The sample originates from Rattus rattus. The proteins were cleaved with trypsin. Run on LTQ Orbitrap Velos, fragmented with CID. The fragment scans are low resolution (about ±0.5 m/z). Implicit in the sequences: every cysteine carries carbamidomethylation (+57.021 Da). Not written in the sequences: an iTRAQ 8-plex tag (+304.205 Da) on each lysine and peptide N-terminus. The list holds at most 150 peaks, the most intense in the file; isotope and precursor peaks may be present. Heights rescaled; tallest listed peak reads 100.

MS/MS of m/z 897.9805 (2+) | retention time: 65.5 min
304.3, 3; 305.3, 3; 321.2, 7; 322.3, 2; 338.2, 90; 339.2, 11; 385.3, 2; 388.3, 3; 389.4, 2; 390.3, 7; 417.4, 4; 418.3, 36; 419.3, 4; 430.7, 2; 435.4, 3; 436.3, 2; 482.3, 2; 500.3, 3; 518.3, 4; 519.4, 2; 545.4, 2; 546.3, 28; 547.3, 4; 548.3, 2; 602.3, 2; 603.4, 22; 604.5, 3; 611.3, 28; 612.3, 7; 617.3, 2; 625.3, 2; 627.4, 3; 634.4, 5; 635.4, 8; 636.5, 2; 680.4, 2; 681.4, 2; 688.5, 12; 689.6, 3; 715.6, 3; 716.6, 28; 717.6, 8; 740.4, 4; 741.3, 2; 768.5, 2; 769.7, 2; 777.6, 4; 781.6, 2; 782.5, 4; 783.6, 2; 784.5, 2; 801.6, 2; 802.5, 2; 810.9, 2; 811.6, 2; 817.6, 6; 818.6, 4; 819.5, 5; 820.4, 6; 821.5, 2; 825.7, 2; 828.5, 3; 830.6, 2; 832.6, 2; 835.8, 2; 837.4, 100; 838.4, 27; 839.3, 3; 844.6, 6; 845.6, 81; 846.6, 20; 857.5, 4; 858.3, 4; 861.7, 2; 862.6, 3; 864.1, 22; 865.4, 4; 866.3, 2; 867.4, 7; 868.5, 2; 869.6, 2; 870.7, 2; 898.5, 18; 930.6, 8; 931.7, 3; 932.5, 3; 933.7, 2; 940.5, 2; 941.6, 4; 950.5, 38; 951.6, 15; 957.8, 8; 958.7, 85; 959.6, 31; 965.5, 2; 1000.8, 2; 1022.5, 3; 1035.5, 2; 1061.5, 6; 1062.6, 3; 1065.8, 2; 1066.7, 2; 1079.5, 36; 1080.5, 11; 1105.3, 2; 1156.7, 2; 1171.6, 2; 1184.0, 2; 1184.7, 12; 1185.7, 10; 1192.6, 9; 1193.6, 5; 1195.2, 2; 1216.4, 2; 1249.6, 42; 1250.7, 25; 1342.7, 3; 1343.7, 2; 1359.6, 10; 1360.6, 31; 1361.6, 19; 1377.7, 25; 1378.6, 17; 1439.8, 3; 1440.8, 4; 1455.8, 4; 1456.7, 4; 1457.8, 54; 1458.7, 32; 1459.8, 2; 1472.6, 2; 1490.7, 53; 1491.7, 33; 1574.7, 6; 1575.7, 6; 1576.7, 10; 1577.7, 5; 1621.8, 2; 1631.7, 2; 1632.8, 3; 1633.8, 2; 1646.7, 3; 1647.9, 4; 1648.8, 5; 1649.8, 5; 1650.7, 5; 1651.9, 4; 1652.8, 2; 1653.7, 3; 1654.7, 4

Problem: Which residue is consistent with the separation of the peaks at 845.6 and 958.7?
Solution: A difference of 113.1 is observed; it matches leucine or isoleucine (L/I), residue mass 113.1.

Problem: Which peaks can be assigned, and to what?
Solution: y2 at 338.2, y5 at 611.3, y6 at 740.4, y7 at 837.4, y8 at 950.5, y9 at 1079.5, y10 at 1192.6, y11 at 1249.6, y11++ at 625.3, y12 at 1377.7, b1 at 418.3, b2 at 546.3, b3 at 603.4, b4 at 716.6, b5 at 845.6, b6 at 958.7, b8 at 1184.7, b10 at 1342.7, b11 at 1457.8, y2-NH3 at 321.2, y7-NH3 at 820.4, y9-H2O at 1061.5, y12-H2O at 1359.6, b5-NH3 at 828.5, b6-NH3 at 941.6, b11-H2O at 1439.8, b11-NH3 at 1440.8, a1 at 390.3, a2 at 518.3, a4 at 688.5, a5 at 817.6, a6 at 930.6, b2 13C at 547.3, b3 13C at 604.5, y5 13C at 612.3, b4 13C at 717.6, y6 13C at 741.3, y7-NH3 13C at 821.5, y7 13C at 838.4, b5 13C at 846.6, y8 13C at 951.6, b6 13C at 959.6, y9-H2O 13C at 1062.6, y9 13C at 1080.5, b8 13C at 1185.7, y10 13C at 1193.6, y11 13C at 1250.7, b10 13C at 1343.7, y12 13C at 1378.6, b11 13C at 1458.7

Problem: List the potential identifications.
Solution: LQGIEIPEGTDYR
Match confidence: secure, 99%
Other possibilities: none in contention

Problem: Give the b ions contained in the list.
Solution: b1, b2, b3, b4, b5, b6, b8, b10 and b11.